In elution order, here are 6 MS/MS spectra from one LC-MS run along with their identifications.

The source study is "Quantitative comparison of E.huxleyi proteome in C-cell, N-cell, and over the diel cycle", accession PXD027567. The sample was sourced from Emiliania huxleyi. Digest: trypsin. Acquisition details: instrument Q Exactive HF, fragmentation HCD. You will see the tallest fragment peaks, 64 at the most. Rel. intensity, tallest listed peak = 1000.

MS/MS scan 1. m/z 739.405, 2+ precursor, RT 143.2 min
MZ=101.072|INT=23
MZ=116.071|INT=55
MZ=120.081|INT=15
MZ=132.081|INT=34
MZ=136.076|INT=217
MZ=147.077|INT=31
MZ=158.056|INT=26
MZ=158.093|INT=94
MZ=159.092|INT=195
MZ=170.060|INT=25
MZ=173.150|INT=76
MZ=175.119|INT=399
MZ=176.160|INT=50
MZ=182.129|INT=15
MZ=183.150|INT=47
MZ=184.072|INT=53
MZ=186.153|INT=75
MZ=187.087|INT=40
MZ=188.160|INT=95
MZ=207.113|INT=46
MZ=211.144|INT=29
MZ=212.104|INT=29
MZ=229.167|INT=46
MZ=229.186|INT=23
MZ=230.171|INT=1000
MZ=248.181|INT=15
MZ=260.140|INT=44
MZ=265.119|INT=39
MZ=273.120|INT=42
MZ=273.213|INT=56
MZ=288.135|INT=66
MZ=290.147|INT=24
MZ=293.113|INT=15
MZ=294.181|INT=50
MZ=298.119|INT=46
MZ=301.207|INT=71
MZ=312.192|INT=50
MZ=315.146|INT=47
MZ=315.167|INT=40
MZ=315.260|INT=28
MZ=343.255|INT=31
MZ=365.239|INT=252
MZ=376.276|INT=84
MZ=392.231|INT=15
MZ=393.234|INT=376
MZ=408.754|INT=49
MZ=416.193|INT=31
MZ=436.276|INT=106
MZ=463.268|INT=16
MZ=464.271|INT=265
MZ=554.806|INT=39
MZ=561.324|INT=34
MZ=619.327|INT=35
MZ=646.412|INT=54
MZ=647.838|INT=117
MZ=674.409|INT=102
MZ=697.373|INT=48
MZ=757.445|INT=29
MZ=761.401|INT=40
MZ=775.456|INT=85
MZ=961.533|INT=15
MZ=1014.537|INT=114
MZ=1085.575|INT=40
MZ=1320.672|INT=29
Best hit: (+229.16)-YAPITWQVDR
Confidence: near certain
Alternative assignments: -
Fragment ions:
MZ=101.072|INT=23 Imm-Q
MZ=116.071|INT=55 none
MZ=120.081|INT=15 none
MZ=132.081|INT=34 none
MZ=136.076|INT=217 Imm-Y
MZ=147.077|INT=31 none
MZ=158.056|INT=26 none
MZ=158.093|INT=94 y1-NH3+
MZ=159.092|INT=195 Imm-W
MZ=170.060|INT=25 none
MZ=173.150|INT=76 none
MZ=175.119|INT=399 y1+
MZ=176.160|INT=50 none
MZ=182.129|INT=15 none
MZ=183.150|INT=47 internal PI-CO
MZ=184.072|INT=53 none
MZ=186.153|INT=75 none
MZ=187.087|INT=40 none
MZ=188.160|INT=95 none
MZ=207.113|INT=46 none
MZ=211.144|INT=29 internal PI
MZ=212.104|INT=29 none
MZ=229.167|INT=46 none
MZ=229.186|INT=23 none
MZ=230.171|INT=1000 whole tag
MZ=248.181|INT=15 none
MZ=260.140|INT=44 internal TW-CO
MZ=265.119|INT=39 none
MZ=273.120|INT=42 y2-NH3+
MZ=273.213|INT=56 none
MZ=288.135|INT=66 internal TW
MZ=290.147|INT=24 y2+
MZ=293.113|INT=15 none
MZ=294.181|INT=50 internal PIT-H2O
MZ=298.119|INT=46 none
MZ=301.207|INT=71 none
MZ=312.192|INT=50 internal PIT
MZ=315.146|INT=47 internal WQ
MZ=315.167|INT=40 none
MZ=315.260|INT=28 none
MZ=343.255|INT=31 none
MZ=365.239|INT=252 a1+
MZ=376.276|INT=84 none
MZ=392.231|INT=15 none
MZ=393.234|INT=376 b1+
MZ=408.754|INT=49 none
MZ=416.193|INT=31 internal TWQ
MZ=436.276|INT=106 a2+
MZ=463.268|INT=16 none
MZ=464.271|INT=265 b2+
MZ=554.806|INT=39 none
MZ=561.324|INT=34 b3+
MZ=619.327|INT=35 none
MZ=646.412|INT=54 a4+
MZ=647.838|INT=117 none
MZ=674.409|INT=102 b4+
MZ=697.373|INT=48 none
MZ=757.445|INT=29 b5-H2O+
MZ=761.401|INT=40 none
MZ=775.456|INT=85 b5+
MZ=961.533|INT=15 b6+
MZ=1014.537|INT=114 y8+
MZ=1085.575|INT=40 y9+
MZ=1320.672|INT=29 none

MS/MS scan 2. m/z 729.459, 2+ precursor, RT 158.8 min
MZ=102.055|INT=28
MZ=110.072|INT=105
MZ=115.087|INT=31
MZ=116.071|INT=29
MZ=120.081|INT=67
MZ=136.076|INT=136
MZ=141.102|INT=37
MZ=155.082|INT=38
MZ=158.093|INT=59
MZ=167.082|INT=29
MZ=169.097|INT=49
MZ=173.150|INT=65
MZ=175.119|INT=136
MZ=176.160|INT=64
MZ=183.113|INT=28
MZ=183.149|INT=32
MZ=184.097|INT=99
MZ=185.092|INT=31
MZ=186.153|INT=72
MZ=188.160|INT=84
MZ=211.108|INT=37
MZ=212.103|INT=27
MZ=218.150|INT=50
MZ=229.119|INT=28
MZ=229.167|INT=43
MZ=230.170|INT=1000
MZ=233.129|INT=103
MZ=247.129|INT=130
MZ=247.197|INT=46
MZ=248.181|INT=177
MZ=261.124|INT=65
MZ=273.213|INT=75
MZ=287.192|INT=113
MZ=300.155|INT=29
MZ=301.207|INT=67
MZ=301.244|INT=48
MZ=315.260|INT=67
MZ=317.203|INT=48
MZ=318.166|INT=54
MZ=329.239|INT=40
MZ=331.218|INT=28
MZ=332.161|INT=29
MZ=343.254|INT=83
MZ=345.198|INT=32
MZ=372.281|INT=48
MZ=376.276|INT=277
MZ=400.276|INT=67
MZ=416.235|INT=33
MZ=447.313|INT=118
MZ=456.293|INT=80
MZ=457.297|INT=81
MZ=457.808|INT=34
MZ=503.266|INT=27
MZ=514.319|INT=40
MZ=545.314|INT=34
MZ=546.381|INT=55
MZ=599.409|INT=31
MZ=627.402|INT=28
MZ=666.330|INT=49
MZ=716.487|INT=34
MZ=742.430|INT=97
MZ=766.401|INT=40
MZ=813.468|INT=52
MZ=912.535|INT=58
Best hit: (+229.16)-GLGGLDAVVAK(+229.16)
Confidence: near certain
Alternative assignments: -
Fragment ions:
MZ=102.055|INT=28 none
MZ=110.072|INT=105 none
MZ=115.087|INT=31 none
MZ=116.071|INT=29 none
MZ=120.081|INT=67 none
MZ=136.076|INT=136 none
MZ=141.102|INT=37 none
MZ=155.082|INT=38 none
MZ=158.093|INT=59 none
MZ=167.082|INT=29 none
MZ=169.097|INT=49 none
MZ=173.150|INT=65 none
MZ=175.119|INT=136 none
MZ=176.160|INT=64 none
MZ=183.113|INT=28 none
MZ=183.149|INT=32 none
MZ=184.097|INT=99 none
MZ=185.092|INT=31 none
MZ=186.153|INT=72 none
MZ=188.160|INT=84 none
MZ=211.108|INT=37 none
MZ=212.103|INT=27 none
MZ=218.150|INT=50 none
MZ=229.119|INT=28 none
MZ=229.167|INT=43 none
MZ=230.170|INT=1000 whole tag
MZ=233.129|INT=103 none
MZ=247.129|INT=130 none
MZ=247.197|INT=46 none
MZ=248.181|INT=177 none
MZ=261.124|INT=65 none
MZ=273.213|INT=75 none
MZ=287.192|INT=113 b1+
MZ=300.155|INT=29 internal LDA
MZ=301.207|INT=67 none
MZ=301.244|INT=48 none
MZ=315.260|INT=67 none
MZ=317.203|INT=48 none
MZ=318.166|INT=54 none
MZ=329.239|INT=40 none
MZ=331.218|INT=28 none
MZ=332.161|INT=29 none
MZ=343.254|INT=83 none
MZ=345.198|INT=32 none
MZ=372.281|INT=48 a2+
MZ=376.276|INT=277 y1+
MZ=400.276|INT=67 b2+
MZ=416.235|INT=33 none
MZ=447.313|INT=118 y2+
MZ=456.293|INT=80 none
MZ=457.297|INT=81 b3+
MZ=457.808|INT=34 none
MZ=503.266|INT=27 none
MZ=514.319|INT=40 b4+
MZ=545.314|INT=34 none
MZ=546.381|INT=55 y3+
MZ=599.409|INT=31 a5+
MZ=627.402|INT=28 b5+
MZ=666.330|INT=49 none
MZ=716.487|INT=34 y5+
MZ=742.430|INT=97 b6+
MZ=766.401|INT=40 none
MZ=813.468|INT=52 b7+
MZ=912.535|INT=58 b8+

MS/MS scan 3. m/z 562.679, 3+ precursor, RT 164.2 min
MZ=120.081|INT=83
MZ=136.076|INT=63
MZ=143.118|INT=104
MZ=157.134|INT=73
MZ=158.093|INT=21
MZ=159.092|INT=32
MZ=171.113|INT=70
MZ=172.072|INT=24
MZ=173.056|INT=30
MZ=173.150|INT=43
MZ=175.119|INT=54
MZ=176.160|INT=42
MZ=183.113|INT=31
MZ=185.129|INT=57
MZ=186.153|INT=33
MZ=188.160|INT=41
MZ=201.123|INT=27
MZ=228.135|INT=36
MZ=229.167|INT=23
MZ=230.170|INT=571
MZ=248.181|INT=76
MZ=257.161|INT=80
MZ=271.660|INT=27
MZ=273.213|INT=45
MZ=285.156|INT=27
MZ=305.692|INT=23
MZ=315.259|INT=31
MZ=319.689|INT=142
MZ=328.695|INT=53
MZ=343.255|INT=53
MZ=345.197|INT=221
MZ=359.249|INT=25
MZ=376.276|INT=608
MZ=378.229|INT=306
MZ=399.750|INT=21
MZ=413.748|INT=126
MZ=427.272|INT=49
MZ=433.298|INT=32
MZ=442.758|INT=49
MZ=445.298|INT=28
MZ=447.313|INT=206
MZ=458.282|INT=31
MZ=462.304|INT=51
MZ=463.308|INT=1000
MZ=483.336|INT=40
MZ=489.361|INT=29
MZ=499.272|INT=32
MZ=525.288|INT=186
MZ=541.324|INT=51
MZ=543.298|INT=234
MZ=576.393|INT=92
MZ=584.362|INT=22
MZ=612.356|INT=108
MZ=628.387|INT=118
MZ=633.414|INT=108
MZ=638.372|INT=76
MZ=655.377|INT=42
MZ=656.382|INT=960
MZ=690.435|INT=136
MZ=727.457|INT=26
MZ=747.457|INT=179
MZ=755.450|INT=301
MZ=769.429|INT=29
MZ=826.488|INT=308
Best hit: (+229.16)-DPTIVALGGGISK(+229.16)
Confidence: near certain
Alternative assignments: -
Fragment ions:
MZ=120.081|INT=83 none
MZ=136.076|INT=63 none
MZ=143.118|INT=104 internal VA-CO
MZ=157.134|INT=73 internal AL-CO
MZ=158.093|INT=21 none
MZ=159.092|INT=32 none
MZ=171.113|INT=70 internal VA
MZ=172.072|INT=24 internal GGG
MZ=173.056|INT=30 none
MZ=173.150|INT=43 none
MZ=175.119|INT=54 none
MZ=176.160|INT=42 none
MZ=183.113|INT=31 internal IS-H2O
MZ=185.129|INT=57 internal AL
MZ=186.153|INT=33 none
MZ=188.160|INT=41 none
MZ=201.123|INT=27 internal IS
MZ=228.135|INT=36 internal LGG
MZ=229.167|INT=23 none
MZ=230.170|INT=571 whole tag
MZ=248.181|INT=76 none
MZ=257.161|INT=80 none
MZ=271.660|INT=27 none
MZ=273.213|INT=45 none
MZ=285.156|INT=27 internal LGGG
MZ=305.692|INT=23 none
MZ=315.259|INT=31 none
MZ=319.689|INT=142 none
MZ=328.695|INT=53 none
MZ=343.255|INT=53 none
MZ=345.197|INT=221 b1+
MZ=359.249|INT=25 y1-NH3+
MZ=376.276|INT=608 y1+
MZ=378.229|INT=306 none
MZ=399.750|INT=21 none
MZ=413.748|INT=126 none
MZ=427.272|INT=49 none
MZ=433.298|INT=32 none
MZ=442.758|INT=49 none
MZ=445.298|INT=28 y2-H2O+
MZ=447.313|INT=206 none
MZ=458.282|INT=31 none
MZ=462.304|INT=51 none
MZ=463.308|INT=1000 y2+
MZ=483.336|INT=40 none
MZ=489.361|INT=29 none
MZ=499.272|INT=32 none
MZ=525.288|INT=186 b3-H2O+
MZ=541.324|INT=51 none
MZ=543.298|INT=234 b3+
MZ=576.393|INT=92 y3+
MZ=584.362|INT=22 none
MZ=612.356|INT=108 none
MZ=628.387|INT=118 a4+
MZ=633.414|INT=108 y4+
MZ=638.372|INT=76 b4-H2O+
MZ=655.377|INT=42 none
MZ=656.382|INT=960 b4+
MZ=690.435|INT=136 y5+
MZ=727.457|INT=26 a5+
MZ=747.457|INT=179 y6+
MZ=755.450|INT=301 b5+
MZ=769.429|INT=29 none
MZ=826.488|INT=308 b6+

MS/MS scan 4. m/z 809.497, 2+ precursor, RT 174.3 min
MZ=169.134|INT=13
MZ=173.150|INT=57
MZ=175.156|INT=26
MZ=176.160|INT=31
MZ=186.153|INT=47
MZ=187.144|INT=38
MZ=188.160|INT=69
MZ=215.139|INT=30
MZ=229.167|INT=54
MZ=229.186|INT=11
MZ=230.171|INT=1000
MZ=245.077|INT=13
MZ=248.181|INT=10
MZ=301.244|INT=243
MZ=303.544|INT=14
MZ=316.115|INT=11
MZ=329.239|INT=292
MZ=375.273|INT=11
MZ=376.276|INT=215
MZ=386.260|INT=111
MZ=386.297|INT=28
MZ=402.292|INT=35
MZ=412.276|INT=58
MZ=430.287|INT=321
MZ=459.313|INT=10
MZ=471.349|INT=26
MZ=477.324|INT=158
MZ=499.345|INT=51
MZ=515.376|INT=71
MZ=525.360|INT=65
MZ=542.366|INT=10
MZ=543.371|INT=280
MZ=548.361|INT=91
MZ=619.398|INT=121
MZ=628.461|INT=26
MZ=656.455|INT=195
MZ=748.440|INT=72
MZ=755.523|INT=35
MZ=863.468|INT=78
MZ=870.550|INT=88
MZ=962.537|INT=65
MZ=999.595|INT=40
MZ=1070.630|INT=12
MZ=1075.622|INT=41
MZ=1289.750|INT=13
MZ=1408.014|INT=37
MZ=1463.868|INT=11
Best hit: (+229.16)-VTLLVDEAATK(+229.16)
Confidence: near certain
Alternative assignments: -
Fragment ions:
MZ=169.134|INT=13 none
MZ=173.150|INT=57 none
MZ=175.156|INT=26 none
MZ=176.160|INT=31 none
MZ=186.153|INT=47 none
MZ=187.144|INT=38 internal TL-CO
MZ=188.160|INT=69 none
MZ=215.139|INT=30 internal TL
MZ=229.167|INT=54 none
MZ=229.186|INT=11 none
MZ=230.171|INT=1000 whole tag
MZ=245.077|INT=13 internal DE
MZ=248.181|INT=10 none
MZ=301.244|INT=243 a1+
MZ=303.544|INT=14 none
MZ=316.115|INT=11 internal DEA
MZ=329.239|INT=292 b1+
MZ=375.273|INT=11 none
MZ=376.276|INT=215 y1+
MZ=386.260|INT=111 none
MZ=386.297|INT=28 none
MZ=402.292|INT=35 a2+
MZ=412.276|INT=58 b2-H2O+
MZ=430.287|INT=321 b2+
MZ=459.313|INT=10 y2-H2O+
MZ=471.349|INT=26 none
MZ=477.324|INT=158 y2+
MZ=499.345|INT=51 none
MZ=515.376|INT=71 a3+
MZ=525.360|INT=65 b3-H2O+
MZ=542.366|INT=10 none
MZ=543.371|INT=280 b3+
MZ=548.361|INT=91 y3+
MZ=619.398|INT=121 y4+
MZ=628.461|INT=26 a4+
MZ=656.455|INT=195 b4+
MZ=748.440|INT=72 y5+
MZ=755.523|INT=35 b5+
MZ=863.468|INT=78 y6+
MZ=870.550|INT=88 b6+
MZ=962.537|INT=65 y7+
MZ=999.595|INT=40 b7+
MZ=1070.630|INT=12 b8+
MZ=1075.622|INT=41 y8+
MZ=1289.750|INT=13 y10+
MZ=1408.014|INT=37 none
MZ=1463.868|INT=11 none

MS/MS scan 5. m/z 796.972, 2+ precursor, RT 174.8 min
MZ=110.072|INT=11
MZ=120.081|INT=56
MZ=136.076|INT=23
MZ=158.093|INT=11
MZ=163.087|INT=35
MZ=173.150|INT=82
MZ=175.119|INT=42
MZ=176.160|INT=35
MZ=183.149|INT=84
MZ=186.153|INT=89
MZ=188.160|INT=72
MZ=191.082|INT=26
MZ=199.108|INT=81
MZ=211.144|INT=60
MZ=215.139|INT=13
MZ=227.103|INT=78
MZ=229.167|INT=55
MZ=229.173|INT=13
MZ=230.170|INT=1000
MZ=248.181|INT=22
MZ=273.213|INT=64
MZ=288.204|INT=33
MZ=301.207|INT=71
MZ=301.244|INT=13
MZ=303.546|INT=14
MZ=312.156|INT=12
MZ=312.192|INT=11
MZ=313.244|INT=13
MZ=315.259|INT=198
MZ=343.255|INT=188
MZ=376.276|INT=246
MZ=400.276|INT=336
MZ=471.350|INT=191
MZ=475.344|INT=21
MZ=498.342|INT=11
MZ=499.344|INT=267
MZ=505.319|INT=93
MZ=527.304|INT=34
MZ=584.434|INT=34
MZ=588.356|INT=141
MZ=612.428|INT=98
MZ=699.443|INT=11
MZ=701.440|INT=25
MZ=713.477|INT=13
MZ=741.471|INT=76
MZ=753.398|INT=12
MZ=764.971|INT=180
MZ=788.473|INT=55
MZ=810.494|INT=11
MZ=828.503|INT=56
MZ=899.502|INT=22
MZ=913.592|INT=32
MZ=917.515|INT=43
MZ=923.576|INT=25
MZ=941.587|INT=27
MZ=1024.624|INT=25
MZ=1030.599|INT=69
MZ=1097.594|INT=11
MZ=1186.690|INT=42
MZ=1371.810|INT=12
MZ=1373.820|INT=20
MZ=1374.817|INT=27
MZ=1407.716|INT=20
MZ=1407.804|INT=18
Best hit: (+229.16)-IGVIESLM(+15.99)EK(+229.16)
Confidence: near certain
Alternative assignments: -
Fragment ions:
MZ=110.072|INT=11 none
MZ=120.081|INT=56 none
MZ=136.076|INT=23 none
MZ=158.093|INT=11 none
MZ=163.087|INT=35 none
MZ=173.150|INT=82 none
MZ=175.119|INT=42 none
MZ=176.160|INT=35 none
MZ=183.149|INT=84 none
MZ=186.153|INT=89 none
MZ=188.160|INT=72 none
MZ=191.082|INT=26 none
MZ=199.108|INT=81 none
MZ=211.144|INT=60 none
MZ=215.139|INT=13 none
MZ=227.103|INT=78 none
MZ=229.167|INT=55 none
MZ=229.173|INT=13 none
MZ=230.170|INT=1000 whole tag
MZ=248.181|INT=22 none
MZ=273.213|INT=64 none
MZ=288.204|INT=33 none
MZ=301.207|INT=71 none
MZ=301.244|INT=13 none
MZ=303.546|INT=14 none
MZ=312.156|INT=12 none
MZ=312.192|INT=11 none
MZ=313.244|INT=13 none
MZ=315.259|INT=198 a1+
MZ=343.255|INT=188 b1+
MZ=376.276|INT=246 y1+
MZ=400.276|INT=336 b2+
MZ=471.350|INT=191 a3+
MZ=475.344|INT=21 none
MZ=498.342|INT=11 none
MZ=499.344|INT=267 b3+
MZ=505.319|INT=93 y2+
MZ=527.304|INT=34 none
MZ=584.434|INT=34 a4+
MZ=588.356|INT=141 y3-CH4SO+
MZ=612.428|INT=98 b4+
MZ=699.443|INT=11 none
MZ=701.440|INT=25 y4-CH4SO+
MZ=713.477|INT=13 a5+
MZ=741.471|INT=76 b5+
MZ=753.398|INT=12 none
MZ=764.971|INT=180 precursor-CH4SO++
MZ=788.473|INT=55 y5-CH4SO+
MZ=810.494|INT=11 b6-H2O+
MZ=828.503|INT=56 b6+
MZ=899.502|INT=22 none
MZ=913.592|INT=32 a7+
MZ=917.515|INT=43 y6-CH4SO+
MZ=923.576|INT=25 b7-H2O+
MZ=941.587|INT=27 b7+
MZ=1024.624|INT=25 b8-CH4SO+
MZ=1030.599|INT=69 y7-CH4SO+
MZ=1097.594|INT=11 none
MZ=1186.690|INT=42 y9-CH4SO+
MZ=1371.810|INT=12 none
MZ=1373.820|INT=20 none
MZ=1374.817|INT=27 none
MZ=1407.716|INT=20 none
MZ=1407.804|INT=18 none

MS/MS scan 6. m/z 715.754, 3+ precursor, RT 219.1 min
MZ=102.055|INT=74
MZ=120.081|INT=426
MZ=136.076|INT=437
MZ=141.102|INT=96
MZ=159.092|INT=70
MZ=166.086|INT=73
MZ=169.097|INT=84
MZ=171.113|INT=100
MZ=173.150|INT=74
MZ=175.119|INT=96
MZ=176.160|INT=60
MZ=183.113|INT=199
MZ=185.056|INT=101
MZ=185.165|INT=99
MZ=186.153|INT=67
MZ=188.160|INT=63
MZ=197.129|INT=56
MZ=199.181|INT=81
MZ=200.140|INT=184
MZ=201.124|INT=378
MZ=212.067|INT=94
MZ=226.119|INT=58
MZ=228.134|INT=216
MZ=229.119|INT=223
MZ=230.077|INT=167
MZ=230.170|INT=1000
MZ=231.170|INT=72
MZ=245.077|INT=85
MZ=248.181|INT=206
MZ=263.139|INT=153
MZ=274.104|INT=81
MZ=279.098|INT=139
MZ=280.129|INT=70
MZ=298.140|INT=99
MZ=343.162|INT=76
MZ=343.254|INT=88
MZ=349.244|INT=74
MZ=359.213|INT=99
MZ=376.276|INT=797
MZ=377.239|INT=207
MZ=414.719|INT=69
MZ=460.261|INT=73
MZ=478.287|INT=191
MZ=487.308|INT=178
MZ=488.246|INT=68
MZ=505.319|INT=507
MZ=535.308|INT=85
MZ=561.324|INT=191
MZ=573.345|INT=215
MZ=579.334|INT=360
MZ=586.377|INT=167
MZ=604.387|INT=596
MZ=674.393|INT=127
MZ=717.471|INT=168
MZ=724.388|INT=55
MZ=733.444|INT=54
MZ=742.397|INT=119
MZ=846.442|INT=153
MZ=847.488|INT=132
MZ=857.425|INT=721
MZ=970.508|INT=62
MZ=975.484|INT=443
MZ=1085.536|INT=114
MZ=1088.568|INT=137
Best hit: (+229.16)-ETLTGDELLGGLIVEK(+229.16)
Confidence: near certain
Alternative assignments: -
Fragment ions:
MZ=102.055|INT=74 Imm-E
MZ=120.081|INT=426 none
MZ=136.076|INT=437 none
MZ=141.102|INT=96 none
MZ=159.092|INT=70 none
MZ=166.086|INT=73 none
MZ=169.097|INT=84 none
MZ=171.113|INT=100 none
MZ=173.150|INT=74 none
MZ=175.119|INT=96 none
MZ=176.160|INT=60 none
MZ=183.113|INT=199 none
MZ=185.056|INT=101 none
MZ=185.165|INT=99 none
MZ=186.153|INT=67 none
MZ=188.160|INT=63 none
MZ=197.129|INT=56 none
MZ=199.181|INT=81 none
MZ=200.140|INT=184 none
MZ=201.124|INT=378 none
MZ=212.067|INT=94 none
MZ=226.119|INT=58 none
MZ=228.134|INT=216 internal LGG
MZ=229.119|INT=223 none
MZ=230.077|INT=167 none
MZ=230.170|INT=1000 whole tag
MZ=231.170|INT=72 none
MZ=245.077|INT=85 none
MZ=248.181|INT=206 none
MZ=263.139|INT=153 none
MZ=274.104|INT=81 internal TGD
MZ=279.098|INT=139 none
MZ=280.129|INT=70 none
MZ=298.140|INT=99 none
MZ=343.162|INT=76 none
MZ=343.254|INT=88 none
MZ=349.244|INT=74 none
MZ=359.213|INT=99 b1+
MZ=376.276|INT=797 y1+
MZ=377.239|INT=207 none
MZ=414.719|INT=69 none
MZ=460.261|INT=73 b2+
MZ=478.287|INT=191 none
MZ=487.308|INT=178 y2-H2O+
MZ=488.246|INT=68 none
MZ=505.319|INT=507 y2+
MZ=535.308|INT=85 none
MZ=561.324|INT=191 none
MZ=573.345|INT=215 b3+
MZ=579.334|INT=360 none
MZ=586.377|INT=167 y3-H2O+
MZ=604.387|INT=596 y3+
MZ=674.393|INT=127 b4+
MZ=717.471|INT=168 y4+
MZ=724.388|INT=55 none
MZ=733.444|INT=54 none
MZ=742.397|INT=119 none
MZ=846.442|INT=153 b6+
MZ=847.488|INT=132 none
MZ=857.425|INT=721 none
MZ=970.508|INT=62 none
MZ=975.484|INT=443 b7+
MZ=1085.536|INT=114 none
MZ=1088.568|INT=137 b8+